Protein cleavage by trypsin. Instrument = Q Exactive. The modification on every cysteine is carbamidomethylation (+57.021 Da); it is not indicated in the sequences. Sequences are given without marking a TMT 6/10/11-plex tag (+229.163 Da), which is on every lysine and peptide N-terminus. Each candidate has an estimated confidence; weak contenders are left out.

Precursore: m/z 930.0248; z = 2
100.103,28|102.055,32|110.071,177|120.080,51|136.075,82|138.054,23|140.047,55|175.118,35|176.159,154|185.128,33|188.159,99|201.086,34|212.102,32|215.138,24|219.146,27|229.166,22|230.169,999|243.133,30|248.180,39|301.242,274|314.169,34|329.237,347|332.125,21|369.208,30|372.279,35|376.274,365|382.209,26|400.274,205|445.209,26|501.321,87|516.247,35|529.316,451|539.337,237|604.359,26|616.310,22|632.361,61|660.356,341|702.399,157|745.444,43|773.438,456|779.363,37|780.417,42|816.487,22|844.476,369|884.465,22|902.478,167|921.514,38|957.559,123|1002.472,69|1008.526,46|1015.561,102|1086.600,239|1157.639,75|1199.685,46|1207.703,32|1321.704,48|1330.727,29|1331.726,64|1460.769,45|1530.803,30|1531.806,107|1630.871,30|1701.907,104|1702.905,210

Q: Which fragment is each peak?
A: immonium E at 102.055, immonium Y at 136.075, LA internal at 185.128, AE internal at 201.086, IE-CO internal at 215.138, whole tag at 230.169, IE internal at 243.133, a1 at 301.242, AIE internal at 314.169, b1 at 329.237, AEM internal at 332.125, a2 at 372.279, y1 at 376.274, b2 at 400.274, AEML internal at 445.209, a3 at 501.321, b3 at 529.316, y2 at 539.337, a4 at 632.361, b4 at 660.356, y3 at 702.399, a5 at 745.444, b5 at 773.438, a6 at 816.487, b6 at 844.476, y5-H2O at 884.465, y5 at 902.478, precursor-NH3++ at 921.514, b7 at 957.559, y6 at 1015.561, b8 at 1086.600, b9 at 1157.639, y8 at 1199.685, y9 at 1330.727, y11 at 1530.803

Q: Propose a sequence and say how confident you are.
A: VAEMLAIEAYYK
Match confidence: secure, 99%
Next best: none close